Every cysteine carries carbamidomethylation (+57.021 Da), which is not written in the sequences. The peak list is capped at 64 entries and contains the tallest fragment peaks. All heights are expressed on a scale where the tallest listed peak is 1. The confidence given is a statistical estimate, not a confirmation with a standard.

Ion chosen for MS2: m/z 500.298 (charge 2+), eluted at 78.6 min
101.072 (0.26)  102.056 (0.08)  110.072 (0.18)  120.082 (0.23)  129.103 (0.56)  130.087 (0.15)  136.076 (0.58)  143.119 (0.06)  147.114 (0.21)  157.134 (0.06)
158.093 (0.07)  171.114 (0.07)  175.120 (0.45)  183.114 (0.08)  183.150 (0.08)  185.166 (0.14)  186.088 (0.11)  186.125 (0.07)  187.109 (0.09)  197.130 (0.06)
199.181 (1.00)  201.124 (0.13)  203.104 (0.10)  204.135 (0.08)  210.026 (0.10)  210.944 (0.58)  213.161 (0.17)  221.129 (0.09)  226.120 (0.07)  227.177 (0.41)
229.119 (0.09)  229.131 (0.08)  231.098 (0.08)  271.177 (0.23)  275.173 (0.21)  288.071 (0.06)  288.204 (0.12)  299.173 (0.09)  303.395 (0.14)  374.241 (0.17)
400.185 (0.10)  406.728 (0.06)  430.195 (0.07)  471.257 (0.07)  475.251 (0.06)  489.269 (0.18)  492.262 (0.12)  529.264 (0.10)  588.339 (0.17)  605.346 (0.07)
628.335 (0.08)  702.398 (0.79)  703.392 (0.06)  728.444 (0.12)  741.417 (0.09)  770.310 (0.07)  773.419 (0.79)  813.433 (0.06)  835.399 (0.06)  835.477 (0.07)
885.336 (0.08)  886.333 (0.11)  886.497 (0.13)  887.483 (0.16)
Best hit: LLANVDVAGK - 99%
Calculated mass: 998.5760 Da | Share of listed intensity explained: 40% | Protein's organism: Drosophila melanogaster | Residues whose order the peaks leave open: A3-N4
Peak identities: {"129.103": "y1-H2O", "130.087": "y1-NH3", "147.114": "y1", "186.125": "y2-H2O", "187.109": "y2-NH3", "199.181": "a2", "204.135": "y2", "227.177": "b2", "275.173": "y3", "299.173": "LAN internal", "374.241": "y4", "400.185": "ANVD internal", "471.257": "y5-H2O", "489.269": "y5", "588.339": "y6", "773.419": "y8", "835.477": "b9-H2O", "886.497": "y9"}

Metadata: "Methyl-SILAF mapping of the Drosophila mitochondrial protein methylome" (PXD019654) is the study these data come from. The sample was sourced from Drosophila melanogaster. The enzyme used for digestion was trypsin. Fragment ions were generated by HCD.